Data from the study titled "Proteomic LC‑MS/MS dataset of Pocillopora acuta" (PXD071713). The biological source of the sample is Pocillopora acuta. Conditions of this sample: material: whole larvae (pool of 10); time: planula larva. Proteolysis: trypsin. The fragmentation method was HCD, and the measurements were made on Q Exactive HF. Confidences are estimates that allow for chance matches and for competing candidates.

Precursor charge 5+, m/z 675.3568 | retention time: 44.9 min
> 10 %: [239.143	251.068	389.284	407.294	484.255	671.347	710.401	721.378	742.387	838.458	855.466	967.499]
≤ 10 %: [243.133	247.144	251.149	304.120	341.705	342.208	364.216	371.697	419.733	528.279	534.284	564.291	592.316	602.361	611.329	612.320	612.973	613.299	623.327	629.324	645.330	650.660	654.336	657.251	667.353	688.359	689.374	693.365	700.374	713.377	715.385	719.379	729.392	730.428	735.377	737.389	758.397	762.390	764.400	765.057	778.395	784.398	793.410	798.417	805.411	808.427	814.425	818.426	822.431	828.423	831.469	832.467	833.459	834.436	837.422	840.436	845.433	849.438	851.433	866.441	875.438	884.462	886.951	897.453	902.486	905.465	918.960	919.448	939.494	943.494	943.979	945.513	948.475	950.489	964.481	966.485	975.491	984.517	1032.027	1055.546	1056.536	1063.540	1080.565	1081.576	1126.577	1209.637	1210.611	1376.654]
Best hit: FVIHNVQELEVLLM[+15.9949]ANKSYAAEIAHNVSSK with an M+2 precursor
Confidence: very high, 99%
Modifications: oxidation on M14; Chemical formula: C150H240N40O46S; Calculated monoisotopic mass: 3369.7391 Da; Intensity explained: 36%; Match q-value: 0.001; Observed mass: 3371.748 Da (M+2 peak); Order not shown by the fragments: F1-V2, I3-N5, A15-S18, N26-K30
Assignments:
m/z 534.284: y5
m/z 671.347: y6 +H
m/z 742.387: y7 +A
m/z 371.697: y7++
m/z 855.466: y8 +I
m/z 984.517: y9 +E
m/z 1055.546: y10 +A
m/z 528.279: y10++
m/z 1126.577: y11 +A
m/z 645.330: y12++ +Y
m/z 845.433: y16++
m/z 918.960: y17++ +M[+15.9949]
m/z 612.973: y17+++
m/z 975.491: y18++ +L
m/z 650.660: y18+++
m/z 1032.027: y19++ +L
m/z 688.359: y19+++
m/z 1081.576: y20++ +V
m/z 721.378: y20+++
m/z 764.400: y21+++ +E
m/z 247.144: b2 +FV
m/z 611.329: b5 +IHN
m/z 710.401: b6 +V
m/z 838.458: b7 +Q
m/z 419.733: b7++
m/z 967.499: b8 +E
m/z 484.255: b8++
m/z 1209.637: b10 +LE
m/z 886.951: y17-CH4SO++
m/z 943.494: y18-CH4SO++
m/z 693.365: b6-NH3